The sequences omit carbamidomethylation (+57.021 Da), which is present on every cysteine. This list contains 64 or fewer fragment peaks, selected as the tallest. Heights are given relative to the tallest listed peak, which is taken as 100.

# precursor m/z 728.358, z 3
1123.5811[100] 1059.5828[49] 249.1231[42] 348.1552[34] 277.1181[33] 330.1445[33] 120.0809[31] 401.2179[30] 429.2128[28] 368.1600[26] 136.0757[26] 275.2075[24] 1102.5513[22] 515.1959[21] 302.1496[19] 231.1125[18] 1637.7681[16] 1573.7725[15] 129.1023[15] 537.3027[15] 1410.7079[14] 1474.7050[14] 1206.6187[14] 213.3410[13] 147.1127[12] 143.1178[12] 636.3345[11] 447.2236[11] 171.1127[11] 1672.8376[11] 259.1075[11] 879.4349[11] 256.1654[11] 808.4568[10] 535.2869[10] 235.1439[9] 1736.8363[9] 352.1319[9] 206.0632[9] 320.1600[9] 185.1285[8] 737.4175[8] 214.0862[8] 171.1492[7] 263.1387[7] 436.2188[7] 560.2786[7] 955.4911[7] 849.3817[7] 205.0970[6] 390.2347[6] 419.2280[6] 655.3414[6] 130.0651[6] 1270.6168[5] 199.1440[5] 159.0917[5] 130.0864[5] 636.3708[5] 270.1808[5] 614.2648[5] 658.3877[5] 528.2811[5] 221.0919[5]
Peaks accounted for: 147.1127 y1, 275.2075 y2, 390.2347 y3, 537.3027 y4, 636.3708 y5, 737.4175 y6, 808.4568 y7, 955.4911 y8, 1123.5811 y10, 1270.6168 y11, 1474.7050 y13, 1637.7681 y14, 1736.8363 y15, 277.1181 b2, 348.1552 b3, 447.2236 b4, 129.1023 y1-H2O, 130.0864 y1-NH3, 1059.5828 y10-CH4SO, 1206.6187 y11-CH4SO, 1410.7079 y13-CH4SO, 1573.7725 y14-CH4SO, 1672.8376 y15-CH4SO, 259.1075 b2-H2O, 330.1445 b3-H2O, 429.2128 b4-H2O, 528.2811 b5-H2O, 249.1231 a2, 320.1600 a3, 419.2280 a4, 143.1178 internal-AV-CO, 171.1127 internal-AV, 171.1492 internal-VV-CO, 199.1440 internal-VV, 205.0970 internal-GF, 221.0919 internal-YG, 235.1439 internal-VY-CO, 263.1387 internal-VY, 270.1808 internal-AVV, 352.1319 internal-GFM(+15.99), 368.1600 internal-YGF, 515.1959 internal-YGFM(+15.99), 120.0809 imm. F, 136.0757 imm. Y
Likeliest peptide: EFAVVYGFM(+15.99)PAM(+15.99)ATVFDKK, confident, 99%
Modified residues: oxidation on M9 and oxidation on M12 | Elemental formula: C102H151N21O28S2 | Theoretical neutral mass: 2182.0479 Da | Matched intensity: 78% | Bond coverage: 15 of 18 | Order taken from the database: E1-F2, G7-F8, P10-A11

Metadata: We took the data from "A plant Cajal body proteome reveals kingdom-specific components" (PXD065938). The sample material stems from Nicotiana benthamiana. Recorded for this sample: material: leaf; extract: streptavidin-enriched biotinylated proteins; treatment: biotin labelling; method: Q Exactive HF, top7; pooled peak list. Digestion protease: trypsin. The software merged each recognised isotope cluster into one peak at charge 1.